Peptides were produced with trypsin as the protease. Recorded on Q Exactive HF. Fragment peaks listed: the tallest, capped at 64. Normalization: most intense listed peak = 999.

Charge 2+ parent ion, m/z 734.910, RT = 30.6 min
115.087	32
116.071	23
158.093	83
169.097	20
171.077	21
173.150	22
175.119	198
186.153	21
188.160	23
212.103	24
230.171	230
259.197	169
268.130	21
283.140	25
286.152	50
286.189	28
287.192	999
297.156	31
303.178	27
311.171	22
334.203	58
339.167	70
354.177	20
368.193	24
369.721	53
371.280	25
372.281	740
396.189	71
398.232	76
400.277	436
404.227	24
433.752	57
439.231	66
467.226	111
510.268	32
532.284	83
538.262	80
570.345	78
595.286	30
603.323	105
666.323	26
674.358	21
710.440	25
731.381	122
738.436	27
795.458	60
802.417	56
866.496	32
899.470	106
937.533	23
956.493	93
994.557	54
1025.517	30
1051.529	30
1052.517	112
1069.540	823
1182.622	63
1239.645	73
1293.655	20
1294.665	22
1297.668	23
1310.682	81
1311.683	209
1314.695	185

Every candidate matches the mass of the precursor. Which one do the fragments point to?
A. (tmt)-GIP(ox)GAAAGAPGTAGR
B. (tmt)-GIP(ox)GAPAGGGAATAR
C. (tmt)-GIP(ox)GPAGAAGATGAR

Best fit: C
b and y ions matched: 10 for A, 12 for B and 20 for C.

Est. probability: 90%
Interpreted peaks:
175.119,y1
303.178,y3
404.227,y4
532.284,y6
603.323,y7
674.358,y8
731.381,y9
802.417,y10
899.470,y11
956.493,y12
1069.540,y13
1182.622,y14
287.192,b1
400.277,b2
570.345,b4
738.436,b6
795.458,b7
866.496,b8
937.533,b9
994.557,b10
158.093,y1-NH3
286.152,y3-NH3
1051.529,y13-H2O
1052.517,y13-NH3
259.197,a1
372.281,a2
710.440,a6
169.097,PA internal
171.077,P(ox)G internal
268.130,P(ox)GP internal
283.140,GPAG internal
297.156,PAGA internal
339.167,P(ox)GPA internal
368.193,PAGAA internal
396.189,P(ox)GPAG internal
467.226,P(ox)GPAGA internal
230.171,tag ion